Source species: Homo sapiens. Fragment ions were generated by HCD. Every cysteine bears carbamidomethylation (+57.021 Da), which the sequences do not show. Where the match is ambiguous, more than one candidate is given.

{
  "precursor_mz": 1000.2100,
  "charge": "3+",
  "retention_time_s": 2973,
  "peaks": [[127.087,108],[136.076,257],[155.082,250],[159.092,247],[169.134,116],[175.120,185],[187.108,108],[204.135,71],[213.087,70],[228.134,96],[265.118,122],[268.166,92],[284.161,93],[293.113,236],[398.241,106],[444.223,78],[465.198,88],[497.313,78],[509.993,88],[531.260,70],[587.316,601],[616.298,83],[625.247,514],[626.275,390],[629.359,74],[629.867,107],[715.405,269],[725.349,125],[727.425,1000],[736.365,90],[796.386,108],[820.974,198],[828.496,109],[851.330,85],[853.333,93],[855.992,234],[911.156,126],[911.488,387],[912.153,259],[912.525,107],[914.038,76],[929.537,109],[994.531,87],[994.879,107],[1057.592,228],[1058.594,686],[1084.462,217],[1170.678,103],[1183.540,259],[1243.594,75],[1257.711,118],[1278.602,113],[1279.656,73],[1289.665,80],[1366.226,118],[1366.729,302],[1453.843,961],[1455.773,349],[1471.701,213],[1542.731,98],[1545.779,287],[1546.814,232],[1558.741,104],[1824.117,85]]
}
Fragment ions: 175.120 y1 +R, 587.316 y5, 715.405 y6 +K, 828.496 y7 +L, 929.537 y8 +T, 1057.592 y9 +Q, 1170.678 y10 +L, 1257.711 y11 +S, 629.359 y11^2+, 1453.843 y13 +PV, 727.425 y13^2+, 855.992 y16^2+ +ASV, 912.525 y17^2+ +I, 1058.594 y19^2+ +YE, 1366.226 y25^2+, 911.156 y25^3+, 155.082 b2 +GP, 268.166 b3 +L, 1545.779 b15, 127.087 a2, 994.531 precursor-NH3^3+, 187.108 int(SV), 265.118 int(YE-CO), 284.161 int(SVP), 293.113 int(YE), 616.298 int(PSSESK), 136.076 Imm-Y, 629.867 y11^2+ isotope, 911.488 y25^3+ isotope, 1366.729 y25^2+ isotope
Top hit: GPLPSSESKYEIASVPVSLQTLKPVTDR
Est. probability: 99%
Modified residues: none; Formula: C133H220N34O44; Monoisotopic mass: 2997.6023 Da; Mass error: +2.0 ppm; Intensity explained: 60%; Backbone bonds with an ion: 14 of 27; Organism: Homo sapiens; Measured neutral mass: 2997.608 Da; Residues the ladder does not order: G1-P2, P4-K9, Y10-E11, A13-V15, P16-V17, P24-D27